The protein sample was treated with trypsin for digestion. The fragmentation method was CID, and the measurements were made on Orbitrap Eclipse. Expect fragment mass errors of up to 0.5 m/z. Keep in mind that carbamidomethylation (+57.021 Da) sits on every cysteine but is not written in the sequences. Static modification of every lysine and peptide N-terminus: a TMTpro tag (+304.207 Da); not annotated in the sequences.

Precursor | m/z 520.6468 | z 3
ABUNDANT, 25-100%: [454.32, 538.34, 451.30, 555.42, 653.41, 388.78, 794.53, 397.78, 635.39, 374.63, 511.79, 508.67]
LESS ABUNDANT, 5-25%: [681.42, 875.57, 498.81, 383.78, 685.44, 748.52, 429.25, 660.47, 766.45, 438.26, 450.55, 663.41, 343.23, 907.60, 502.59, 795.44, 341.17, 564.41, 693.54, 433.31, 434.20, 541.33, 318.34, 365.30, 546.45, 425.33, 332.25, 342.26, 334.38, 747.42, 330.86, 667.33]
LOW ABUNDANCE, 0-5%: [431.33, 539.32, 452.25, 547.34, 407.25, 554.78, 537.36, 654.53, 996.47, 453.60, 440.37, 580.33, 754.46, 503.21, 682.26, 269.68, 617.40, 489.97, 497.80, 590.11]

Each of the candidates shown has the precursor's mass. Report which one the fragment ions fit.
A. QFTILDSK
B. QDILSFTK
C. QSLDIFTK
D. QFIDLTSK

Option A, QFTILDSK.

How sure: very strong, 99%
What each peak is:
| m/z | ion |
|---|---|
| 454.32 | b5++ |
| 538.34 | y2 |
| 451.30 | y1 |
| 555.42 | b7++ |
| 653.41 | y3 |
| 388.78 | b4-H2O++ |
| 794.53 | b4 |
| 397.78 | b4++ |
| 635.39 | y3-H2O |
| 511.79 | b6++ |
| 681.42 | b3 |
| 383.78 | y4++ |
| 766.45 | y4 |
| 663.41 | b3-H2O |
| 907.60 | b5 |
| 795.44 | b4 isotope |
| 564.41 | y7++ |
| 539.32 | y2 isotope |
| 452.25 | y1 isotope |
| 654.53 | y3 isotope |
| 440.37 | y5++ |
| 580.33 | b2 |
| 682.26 | b3 isotope |
| 269.68 | y2++ |